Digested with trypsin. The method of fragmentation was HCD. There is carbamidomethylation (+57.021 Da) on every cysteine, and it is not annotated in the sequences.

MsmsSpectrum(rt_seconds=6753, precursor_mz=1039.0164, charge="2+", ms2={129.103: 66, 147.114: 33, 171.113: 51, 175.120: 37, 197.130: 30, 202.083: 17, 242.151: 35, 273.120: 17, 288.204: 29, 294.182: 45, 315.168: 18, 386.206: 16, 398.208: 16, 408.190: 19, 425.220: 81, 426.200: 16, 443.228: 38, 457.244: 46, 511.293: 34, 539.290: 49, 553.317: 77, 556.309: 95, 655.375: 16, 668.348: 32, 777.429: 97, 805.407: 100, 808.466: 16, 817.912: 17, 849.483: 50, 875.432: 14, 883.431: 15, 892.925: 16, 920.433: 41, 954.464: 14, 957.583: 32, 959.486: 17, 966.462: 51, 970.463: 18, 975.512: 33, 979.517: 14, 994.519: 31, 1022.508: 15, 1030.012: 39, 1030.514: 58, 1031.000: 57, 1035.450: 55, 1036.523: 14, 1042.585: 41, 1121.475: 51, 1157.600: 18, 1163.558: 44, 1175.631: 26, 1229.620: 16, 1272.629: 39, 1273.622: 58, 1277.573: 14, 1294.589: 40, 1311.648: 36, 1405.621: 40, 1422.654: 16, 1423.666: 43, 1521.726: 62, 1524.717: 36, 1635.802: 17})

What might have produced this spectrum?
VAASNIVQMKDDHDKMFK
Conf.: almost certain, 99%

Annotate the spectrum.
y1-H2O+ at 129.10; y1+ at 147.11; b2+ at 171.11; int. SN at 202.08; b3+ at 242.15; int. ASN at 273.12; y2+ at 294.18; int. SNI at 315.17; int. ASNI at 386.21; y3+ at 425.22; b5-NH3+ at 426.20; b5+ at 443.23; b6-NH3+ at 539.29; y4+ at 553.32; b6+ at 556.31; b7+ at 655.38; y5+ at 668.35; y6+ at 805.41; y13++ at 817.91; b16-H2O++ at 883.43; y7+ at 920.43; precursor-H2O++ at 1030.01; precursor-NH3++ at 1030.51; y8+ at 1035.45; b10+ at 1042.59; b11+ at 1157.60; y9+ at 1163.56; b12+ at 1272.63; b12+ 13C at 1273.62; y10-NH3+ at 1277.57; y10+ at 1294.59; y11-NH3+ at 1405.62; y11+ at 1422.65; y12+ at 1521.73; b14+ at 1524.72; b15-NH3+ at 1635.80

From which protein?
Proteasome subunit beta type-2 (PSMB2, P49721), residues 20 to 37.